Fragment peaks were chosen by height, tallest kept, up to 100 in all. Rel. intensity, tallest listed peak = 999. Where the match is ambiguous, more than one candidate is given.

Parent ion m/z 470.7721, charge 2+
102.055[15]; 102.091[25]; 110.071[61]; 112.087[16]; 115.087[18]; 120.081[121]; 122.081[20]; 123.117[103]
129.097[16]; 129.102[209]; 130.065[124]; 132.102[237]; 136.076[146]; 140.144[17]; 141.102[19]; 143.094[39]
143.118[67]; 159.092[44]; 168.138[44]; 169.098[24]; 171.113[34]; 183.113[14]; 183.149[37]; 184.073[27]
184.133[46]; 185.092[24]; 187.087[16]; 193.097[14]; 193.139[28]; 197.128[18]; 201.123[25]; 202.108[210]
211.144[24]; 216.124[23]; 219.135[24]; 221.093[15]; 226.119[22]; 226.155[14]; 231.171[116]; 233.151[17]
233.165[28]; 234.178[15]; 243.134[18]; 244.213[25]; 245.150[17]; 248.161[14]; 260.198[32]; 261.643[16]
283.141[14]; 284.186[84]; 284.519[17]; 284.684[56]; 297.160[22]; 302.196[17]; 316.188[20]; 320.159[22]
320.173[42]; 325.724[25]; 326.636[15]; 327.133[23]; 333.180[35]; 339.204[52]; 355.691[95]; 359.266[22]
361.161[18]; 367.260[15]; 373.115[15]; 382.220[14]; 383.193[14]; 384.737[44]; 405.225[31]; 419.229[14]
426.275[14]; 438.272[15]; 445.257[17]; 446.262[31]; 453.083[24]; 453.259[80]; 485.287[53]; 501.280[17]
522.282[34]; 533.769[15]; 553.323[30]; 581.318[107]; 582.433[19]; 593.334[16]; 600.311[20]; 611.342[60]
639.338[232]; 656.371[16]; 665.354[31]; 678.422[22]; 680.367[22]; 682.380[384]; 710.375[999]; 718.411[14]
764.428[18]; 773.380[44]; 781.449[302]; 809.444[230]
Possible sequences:
1. RPGAAWAVL (98%)
Mods: none
Calculated mass: 939.5290 Da
Mass error: +0.6 ppm
Share of listed intensity explained: 50%
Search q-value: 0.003
Source protein: Signal peptide, CUB and EGF-like domain-containing protein 2 (SCUBE2, Q9NQ36)
Position in protein: 8-16
Organism: Homo sapiens
Measured neutral mass: 939.530 Da
Peak identities: 132.102 -> y1, 231.171 -> y2, 382.220 -> b4, 453.259 -> b5, 639.338 -> b6, 320.173 -> b6++, 710.375 -> b7, 355.691 -> b7++, 809.444 -> b8, 405.225 -> b8++, 611.342 -> a6, 682.380 -> a7, 781.449 -> a8, 226.119 -> int(PGA), 112.087 -> imm R-NH3, 159.092 -> imm W

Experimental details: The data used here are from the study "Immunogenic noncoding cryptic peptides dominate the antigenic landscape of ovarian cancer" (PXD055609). This sample is of Homo sapiens origin. The study asks whether HLA class I presents immunogenic cryptic peptides from noncoding genomic regions in ovarian cancer. HLA-I immunopeptidomics combined with RNA sequencing was applied to five metastatic ovarian tumors, and prioritized cryptic peptides were tested for stimulation of autologous CD8+ T cells. The sample: clinical group: metastatic ovarian cancer; extract: HLA class I immunopeptidome. Protease digestion: not performed. Instrument: Orbitrap Eclipse, HCD.